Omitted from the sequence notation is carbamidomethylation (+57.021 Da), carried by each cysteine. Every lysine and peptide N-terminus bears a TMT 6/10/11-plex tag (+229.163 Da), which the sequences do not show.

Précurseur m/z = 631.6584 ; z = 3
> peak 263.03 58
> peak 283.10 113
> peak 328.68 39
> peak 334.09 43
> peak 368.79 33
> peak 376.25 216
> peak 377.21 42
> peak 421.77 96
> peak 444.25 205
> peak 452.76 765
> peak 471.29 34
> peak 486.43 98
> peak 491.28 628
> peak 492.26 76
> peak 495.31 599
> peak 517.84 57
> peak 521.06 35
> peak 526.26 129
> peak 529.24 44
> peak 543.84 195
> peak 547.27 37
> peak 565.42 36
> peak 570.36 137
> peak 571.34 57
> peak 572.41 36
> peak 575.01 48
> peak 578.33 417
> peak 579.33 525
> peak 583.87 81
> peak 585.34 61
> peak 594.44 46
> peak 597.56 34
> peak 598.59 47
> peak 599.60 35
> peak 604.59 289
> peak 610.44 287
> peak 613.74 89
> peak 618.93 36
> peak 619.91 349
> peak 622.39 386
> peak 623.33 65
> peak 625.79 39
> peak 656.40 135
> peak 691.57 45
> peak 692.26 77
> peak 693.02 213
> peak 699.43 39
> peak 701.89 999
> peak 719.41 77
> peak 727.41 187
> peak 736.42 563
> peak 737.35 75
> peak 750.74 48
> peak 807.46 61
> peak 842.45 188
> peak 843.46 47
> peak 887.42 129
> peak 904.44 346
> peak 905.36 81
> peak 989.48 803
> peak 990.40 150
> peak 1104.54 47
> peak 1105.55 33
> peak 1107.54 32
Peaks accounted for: y1 376.25; y2 491.28; y3 622.39; y4 736.42; y4++ 368.79; y5 807.46; y6 904.44; y6++ 452.76; y7++ 526.26; y8++ 583.87; b2 471.29; b3 585.34; b4 656.40; b5 727.41; b6 842.45; b6++ 421.77; b7 989.48; b7++ 495.31; b8++ 543.84; b9++ 579.33; b11++ 701.89; y4-NH3 719.41; y6-NH3 887.42; y9-H2O++ 610.44; b7-H2O++ 486.43; b9-H2O++ 570.36; b11-H2O++ 693.02; a5 699.43; y1 isotope 377.21; y2 isotope 492.26; y3 isotope 623.33; y4 isotope 737.35; b6 isotope 843.46; y6 isotope 905.36; b7 isotope 990.40
Sequence: LQNAADM[+15.9949]PANMDK (99%)
Elemental formula: C73[13C]8H135N19[15N]2O26S2
Calculated monoisotopic mass: 1891.9538 Da
Matched intensity: 78%
Bond coverage: 11 of 12
Taxon: Homo sapiens

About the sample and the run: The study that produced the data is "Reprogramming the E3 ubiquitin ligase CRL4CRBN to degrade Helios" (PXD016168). The analysed material came from Homo sapiens. Sample conditions: run type: fraction series; strain: Jurkat; material: cells; health: T-cell acute lymphoblastic leukemia cell line; time: 4 hours; tmt channels: vehicle (DMSO) x3, ALV1 1 µM, ALV2 1 µM; fraction: 6. Proteins were proteolysed with trypsin. Instrument: Orbitrap Fusion Lumos (fragmentation by CID). Fragment masses are of low resolution, good to about 0.5 m/z.